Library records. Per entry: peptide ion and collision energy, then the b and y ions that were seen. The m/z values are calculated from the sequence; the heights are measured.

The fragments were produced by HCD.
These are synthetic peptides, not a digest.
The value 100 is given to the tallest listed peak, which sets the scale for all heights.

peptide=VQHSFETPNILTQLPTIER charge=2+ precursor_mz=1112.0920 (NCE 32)
175.119 7 y1
365.193 41 b3
452.225 19 b4
599.294 13 b5
615.346 55 y5
728.336 15 b6
728.430 13 y6
829.384 20 b7
856.489 5 y7
926.437 4 b8
957.536 21 y8
998.529 32 y17++
1040.480 5 b9
1070.620 32 y9
1394.800 100 y12
1495.848 44 y13
1624.891 22 y14
1771.959 14 y15
1858.991 23 y16

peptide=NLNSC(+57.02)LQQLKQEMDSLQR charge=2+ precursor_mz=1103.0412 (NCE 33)
175.119 31 y1
228.134 30 b2
303.178 6 y2
342.177 7 b3
416.262 5 y3
429.209 13 b4
503.294 100 y4
589.240 7 b5
618.321 15 y5
702.324 6 b6
749.361 28 y6
808.925 6 y13++
830.383 7 b7
878.404 49 y7
888.940 20 y14++
932.456 26 y15++
958.441 13 b8
989.478 61 y16++
1006.462 73 y8
1046.020 16 y17++
1134.557 71 y9
1247.641 44 y10
1375.700 32 y11
1503.758 27 y12
1616.842 7 y13

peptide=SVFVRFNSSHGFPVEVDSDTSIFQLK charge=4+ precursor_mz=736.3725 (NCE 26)
147.113 12 y1
187.108 7 b2
260.197 12 y2
334.176 2 b3
388.255 6 y3
535.324 36 y4
577.290 2 y10++
581.294 3 b10++
609.804 8 b11++
626.825 2 y11++
648.408 20 y5
664.659 2 b18+++
669.334 8 y18+++
683.339 42 b12++
731.865 12 b13++
735.440 33 y6
781.399 43 b14++
785.381 1 y21+++
789.406 5 y14++
803.389 2 b22+++
836.488 23 y7
845.920 100 b15++
850.457 3 b7
852.412 3 b23+++
891.451 3 y16++
895.455 24 b16++
937.489 2 b8
951.515 14 y8
952.968 23 b17++
996.484 7 b18++
1024.521 2 b9
1038.547 15 y9
1053.998 14 b19++
1148.037 2 b21++
1153.573 10 y10
1161.580 5 b10
1365.670 6 b12
1381.685 1 y12

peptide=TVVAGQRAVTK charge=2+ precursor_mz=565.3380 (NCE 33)
147.113 21 y1
201.123 81 b2
248.160 19 y2
300.192 19 b3
347.229 2 y3
371.229 4 b4
380.227 3 y7++
392.227 3 b8++
415.746 14 y8++
428.250 2 b5
465.280 62 y9++
514.814 13 y10++
574.367 4 y5
712.410 2 b7
759.447 46 y7
783.447 10 b8
830.484 85 y8
882.516 18 b9
929.553 100 y9
983.563 11 b10